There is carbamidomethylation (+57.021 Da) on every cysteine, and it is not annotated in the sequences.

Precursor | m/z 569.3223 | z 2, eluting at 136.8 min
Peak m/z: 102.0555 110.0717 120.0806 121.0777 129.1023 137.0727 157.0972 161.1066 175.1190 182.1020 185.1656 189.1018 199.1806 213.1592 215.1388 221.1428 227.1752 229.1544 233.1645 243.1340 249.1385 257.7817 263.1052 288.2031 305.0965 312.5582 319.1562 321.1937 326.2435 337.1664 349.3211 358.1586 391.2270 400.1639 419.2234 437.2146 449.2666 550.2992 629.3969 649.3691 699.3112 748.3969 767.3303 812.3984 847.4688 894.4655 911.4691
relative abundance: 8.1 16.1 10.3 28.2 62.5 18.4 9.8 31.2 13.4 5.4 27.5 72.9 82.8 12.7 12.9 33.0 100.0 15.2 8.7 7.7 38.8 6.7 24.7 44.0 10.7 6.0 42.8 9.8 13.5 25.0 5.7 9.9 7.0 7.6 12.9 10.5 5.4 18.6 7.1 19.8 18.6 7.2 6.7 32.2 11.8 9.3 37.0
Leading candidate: ILVIEGLHPM(ox) - 98%
Modified residues: oxidation on M10 | Elemental formula: C52H88N12O14S | Bonds covered: 5 of 9 | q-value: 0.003 | Specificity: one end was not made by the enzyme
Assignments:
227.1752: b2
199.1806: a2
911.4691: y8
812.3984: y7
263.1052: y2
699.3112: y6
110.0717: immonium H
326.2435: b3
847.4688: y8-CH4SO
437.2146: internal EGLH
102.0555: immonium E
400.1639: y3
748.3969: y7-CH4SO

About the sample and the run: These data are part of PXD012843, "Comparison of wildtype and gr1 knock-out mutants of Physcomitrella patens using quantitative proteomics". The sample analysed here came from Physcomitrium patens. The study asks how loss of the plastid/mitochondrial glutathione reductase GR1 affects the moss proteome and redox balance. Wild-type background (redox sensor line) and gr1 knockout protonema were metabolically labelled with 15N and mixed, under low light or after 1 h of high light, with one label swap per light condition. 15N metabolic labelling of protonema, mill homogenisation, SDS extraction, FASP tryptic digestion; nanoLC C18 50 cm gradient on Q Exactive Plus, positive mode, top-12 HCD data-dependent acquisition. Conditions of this sample: material: protonema; treatment: low light; mixed genotypes: wild type background (plastid roGFP2 sensor line) and gr1 knockout. The digesting enzyme was trypsin. For these spectra the fragmentation method was HCD.